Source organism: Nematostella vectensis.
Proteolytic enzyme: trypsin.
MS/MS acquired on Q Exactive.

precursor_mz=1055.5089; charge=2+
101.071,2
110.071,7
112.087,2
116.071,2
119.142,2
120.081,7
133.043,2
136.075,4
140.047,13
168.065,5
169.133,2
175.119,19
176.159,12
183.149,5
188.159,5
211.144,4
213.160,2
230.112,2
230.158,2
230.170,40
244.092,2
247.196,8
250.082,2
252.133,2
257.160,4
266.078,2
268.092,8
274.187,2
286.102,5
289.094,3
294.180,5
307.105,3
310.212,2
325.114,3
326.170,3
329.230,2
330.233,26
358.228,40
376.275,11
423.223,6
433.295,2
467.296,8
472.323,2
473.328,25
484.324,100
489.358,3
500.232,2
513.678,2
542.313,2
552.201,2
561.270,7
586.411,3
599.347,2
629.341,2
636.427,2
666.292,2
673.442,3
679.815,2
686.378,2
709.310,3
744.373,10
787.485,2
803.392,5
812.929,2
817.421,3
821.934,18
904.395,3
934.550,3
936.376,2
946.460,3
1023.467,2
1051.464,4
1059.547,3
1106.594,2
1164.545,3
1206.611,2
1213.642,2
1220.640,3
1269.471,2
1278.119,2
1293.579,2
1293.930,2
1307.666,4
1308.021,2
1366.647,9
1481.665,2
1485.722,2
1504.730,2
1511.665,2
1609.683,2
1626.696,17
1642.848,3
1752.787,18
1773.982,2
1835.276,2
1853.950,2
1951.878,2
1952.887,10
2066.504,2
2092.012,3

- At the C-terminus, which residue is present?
  Arginine [R].

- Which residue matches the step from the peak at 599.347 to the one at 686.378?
  With a residue mass of 87.032, serine (S) matches the gap of 87.031.

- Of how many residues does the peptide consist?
  16 residues.

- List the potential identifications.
  [+229.1629]-QPSSDC[+57.0215]FLEMSDPIVR
ID confidence: 99%

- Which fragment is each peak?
  - 101.071: Imm-Q
- 112.087: Imm-R-NH3
- 120.081: Imm-F
- 133.043: Imm-C(cam)
- 175.119: y1
- 183.149: PI-CO internal
- 211.144: PI internal
- 213.160: IV internal
- 230.170: tag ion
- 257.160: y2-NH3
- 274.187: y2
- 310.212: PIV internal
- 326.170: DPI internal
- 330.233: a1
- 358.228: b1
- 467.296: y4-NH3
- 484.324: y4
- 542.313: b3
- 599.347: y5
- 629.341: b4
- 686.378: y6
- 744.373: b5
- 817.421: y7
- 904.395: b6
- 946.460: y8
- 1023.467: a7
- 1051.464: b7
- 1059.547: y9
- 1164.545: b8
- 1206.611: y10
- 1293.579: b9
- 1366.647: y11
- 1481.665: y12
- 1511.665: b11
- 1609.683: b12-NH3
- 1626.696: b12
- 1752.787: y15

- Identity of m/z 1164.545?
  The ion b8 accounts for m/z 1164.545: the first 8 residues (QPSSDCFL), charge 1+.

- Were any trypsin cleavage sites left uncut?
  None.

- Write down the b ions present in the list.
  b1, b3, b4, b5, b6, b7, b8, b9, b11 and b12.